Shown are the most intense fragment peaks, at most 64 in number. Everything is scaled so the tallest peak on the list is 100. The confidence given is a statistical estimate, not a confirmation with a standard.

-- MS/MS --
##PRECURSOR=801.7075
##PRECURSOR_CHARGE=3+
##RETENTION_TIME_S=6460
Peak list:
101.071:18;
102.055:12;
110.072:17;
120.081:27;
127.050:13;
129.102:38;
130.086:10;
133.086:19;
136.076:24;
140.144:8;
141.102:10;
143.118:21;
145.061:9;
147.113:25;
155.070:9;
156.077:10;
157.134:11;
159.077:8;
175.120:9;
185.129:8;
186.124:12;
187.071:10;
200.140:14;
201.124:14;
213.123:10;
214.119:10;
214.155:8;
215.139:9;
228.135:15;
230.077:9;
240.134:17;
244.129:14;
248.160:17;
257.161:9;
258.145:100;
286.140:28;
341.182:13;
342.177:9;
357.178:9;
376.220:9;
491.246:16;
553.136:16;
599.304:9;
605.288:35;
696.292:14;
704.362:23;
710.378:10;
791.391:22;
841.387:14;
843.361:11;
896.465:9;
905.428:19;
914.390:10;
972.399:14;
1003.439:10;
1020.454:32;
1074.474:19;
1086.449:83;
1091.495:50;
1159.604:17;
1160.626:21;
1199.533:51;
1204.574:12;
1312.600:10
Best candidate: (cam)-DLTDGHFENILADNSVNDQTK
Estimated confidence: 0.65
Runners-up: D(cam)LTDGHFENILADNSVNDQTK (prob. 0.05)
Peak annotations under the best match: 101.071: immonium Q | 102.055: immonium E | 110.072: immonium H | 120.081: immonium F | 129.102: y1-H2O | 130.086: y1-NH3 | 145.061: a1 | 147.113: y1 | 157.134: int. LA-CO | 159.077: int. AD-CO | 185.129: int. LA | 186.124: int. VN-CO | 187.071: int. AD | 200.140: int. NI-CO | 214.119: int. VN | 215.139: int. LT | 228.135: int. NI | 230.077: int. DN | 248.160: y2 | 258.145: a2 | 286.140: b2 | 357.178: int. ENI | 376.220: y3 | 491.246: y4 | 605.288: y5 | 696.292: b6 | 704.362: y6 | 791.391: y7 | 843.361: b7 | 905.428: y8 | 972.399: b8 | 1003.439: y9-NH3 | 1020.454: y9 | 1074.474: y10-NH3 | 1086.449: b9 | 1091.495: y10 | 1199.533: b10 | 1204.574: y11 | 1312.600: b11

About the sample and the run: Source organism: Homo sapiens. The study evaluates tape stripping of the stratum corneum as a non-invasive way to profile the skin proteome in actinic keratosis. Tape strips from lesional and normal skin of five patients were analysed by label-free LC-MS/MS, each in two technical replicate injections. Protease used: trypsin. MS/MS on Q Exactive, fragmentation by HCD.